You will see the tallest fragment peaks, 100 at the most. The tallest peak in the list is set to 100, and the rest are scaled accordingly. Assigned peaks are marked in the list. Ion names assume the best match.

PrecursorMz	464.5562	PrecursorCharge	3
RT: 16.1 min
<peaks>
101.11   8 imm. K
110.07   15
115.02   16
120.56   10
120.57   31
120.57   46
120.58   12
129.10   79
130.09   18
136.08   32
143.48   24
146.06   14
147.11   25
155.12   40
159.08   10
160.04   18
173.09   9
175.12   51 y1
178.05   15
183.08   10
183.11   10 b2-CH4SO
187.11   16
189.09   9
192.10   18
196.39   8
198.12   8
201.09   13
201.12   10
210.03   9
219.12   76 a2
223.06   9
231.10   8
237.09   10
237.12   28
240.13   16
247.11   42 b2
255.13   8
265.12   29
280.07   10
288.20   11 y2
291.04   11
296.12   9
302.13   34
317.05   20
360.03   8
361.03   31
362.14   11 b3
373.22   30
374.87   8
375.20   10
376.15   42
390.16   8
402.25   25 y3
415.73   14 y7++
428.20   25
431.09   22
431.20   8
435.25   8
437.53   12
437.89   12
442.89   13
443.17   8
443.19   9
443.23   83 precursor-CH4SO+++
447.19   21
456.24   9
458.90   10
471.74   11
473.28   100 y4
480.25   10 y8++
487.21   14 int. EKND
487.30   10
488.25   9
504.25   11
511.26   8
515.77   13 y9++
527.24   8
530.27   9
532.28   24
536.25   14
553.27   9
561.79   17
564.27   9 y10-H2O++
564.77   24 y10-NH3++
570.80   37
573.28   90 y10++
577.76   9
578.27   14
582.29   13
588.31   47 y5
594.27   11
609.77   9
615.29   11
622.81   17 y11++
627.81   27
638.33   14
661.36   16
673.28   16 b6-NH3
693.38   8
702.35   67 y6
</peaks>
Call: M[+15.9949]VDAEKNDANIR
Probability correct: 99%
Not ruled out: -
Calculated mass: 1390.6511 Da | Error: -3.1 ppm | Matched intensity: 36% | Cleavages seen: 11 of 11 | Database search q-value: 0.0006 | From protein: Condensin complex subunit 1 (dpy-28, Q9U2M1) | Residues: 1055-1066 | Taxon: Caenorhabditis elegans | Observed mass: 1390.647 Da

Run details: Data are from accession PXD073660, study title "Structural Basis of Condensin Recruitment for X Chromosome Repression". The analysed material came from Caenorhabditis elegans. Experimental condition: treatment: BS3 cross-linking; dose: 0.5 mM BS3; extract: in-gel trypsin digest of cross-linked bands. The sample was digested using trypsin. Acquisition was done on Orbitrap Ascend.